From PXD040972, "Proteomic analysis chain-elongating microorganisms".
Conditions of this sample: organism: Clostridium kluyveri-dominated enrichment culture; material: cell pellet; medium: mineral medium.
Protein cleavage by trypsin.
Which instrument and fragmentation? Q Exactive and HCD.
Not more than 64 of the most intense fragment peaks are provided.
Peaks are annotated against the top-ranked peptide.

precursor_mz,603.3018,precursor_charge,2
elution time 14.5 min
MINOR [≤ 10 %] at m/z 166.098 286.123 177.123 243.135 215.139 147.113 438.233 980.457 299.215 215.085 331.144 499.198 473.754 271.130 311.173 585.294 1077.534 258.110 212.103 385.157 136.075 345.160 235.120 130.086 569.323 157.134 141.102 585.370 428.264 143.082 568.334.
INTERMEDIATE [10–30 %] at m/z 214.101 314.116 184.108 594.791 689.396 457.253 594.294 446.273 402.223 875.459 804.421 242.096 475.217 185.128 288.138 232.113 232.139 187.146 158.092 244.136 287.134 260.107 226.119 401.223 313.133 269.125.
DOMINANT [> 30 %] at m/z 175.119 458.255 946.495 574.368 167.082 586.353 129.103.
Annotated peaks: 175.12 -> y1, 232.14 -> y2, 446.27 -> y4, 574.37 -> y5, 689.40 -> y6, 804.42 -> y7, 875.46 -> y8, 438.23 -> y8++, 946.50 -> y9, 473.75 -> y9++, 1077.53 -> y10, 260.11 -> b2, 331.14 -> b3, 158.09 -> y1-NH3, 428.26 -> y4-H2O, 242.10 -> b2-H2O, 313.13 -> b3-H2O, 314.12 -> b3-NH3, 385.16 -> b4-NH3, 499.20 -> b5-H2O, 232.11 -> a2, 594.29 -> p-H2O++, 594.79 -> p-NH3++, 143.08 -> internal AA, 187.15 -> internal TL-CO, 215.14 -> internal TL, 258.11 -> internal AAD
Match: QMAADN[Deamidated]KTLGR
Assignment confidence: firm, 99%
Other contenders: none
Calculated monoisotopic mass: 1204.5870 Da; Intensity explained: 49%; Cleavages seen: 9 of 10; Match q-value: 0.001; Residues the ladder does not order: T8-L9